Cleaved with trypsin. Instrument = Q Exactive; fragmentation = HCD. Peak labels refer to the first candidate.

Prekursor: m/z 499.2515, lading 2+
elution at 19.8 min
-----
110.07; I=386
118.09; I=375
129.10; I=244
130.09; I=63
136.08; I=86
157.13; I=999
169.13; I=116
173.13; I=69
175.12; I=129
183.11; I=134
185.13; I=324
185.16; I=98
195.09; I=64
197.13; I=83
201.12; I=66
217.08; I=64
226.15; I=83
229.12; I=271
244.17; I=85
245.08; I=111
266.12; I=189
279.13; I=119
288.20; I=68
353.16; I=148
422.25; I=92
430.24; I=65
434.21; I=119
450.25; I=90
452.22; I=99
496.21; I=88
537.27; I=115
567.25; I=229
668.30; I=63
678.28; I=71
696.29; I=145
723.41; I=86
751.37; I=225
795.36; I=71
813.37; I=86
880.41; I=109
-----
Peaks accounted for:
| m/z | ion |
|---|---|
| 110.07 | imm(H) |
| 118.09 | y1 |
| 157.13 | a2 |
| 185.13 | b2 |
| 195.09 | internal GH |
| 217.08 | internal DE-CO |
| 229.12 | y2-H2O |
| 245.08 | internal DE |
| 266.12 | internal AGH |
| 353.16 | internal AGHS |
| 422.25 | a5 |
| 450.25 | b5 |
| 537.27 | b6 |
| 751.37 | b8 |
| 795.36 | y8-H2O |
| 813.37 | y8 |
| 880.41 | b9 |
What it could be:
- ALAGHSVDEV: almost certain, 99%
Modified residues: none
Elemental formula: C42H68N12O16
Calculated monoisotopic mass: 996.4876 Da
Error: +0.8 ppm
Share of listed intensity explained: 61%
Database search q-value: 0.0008
Observed mass: 996.488 Da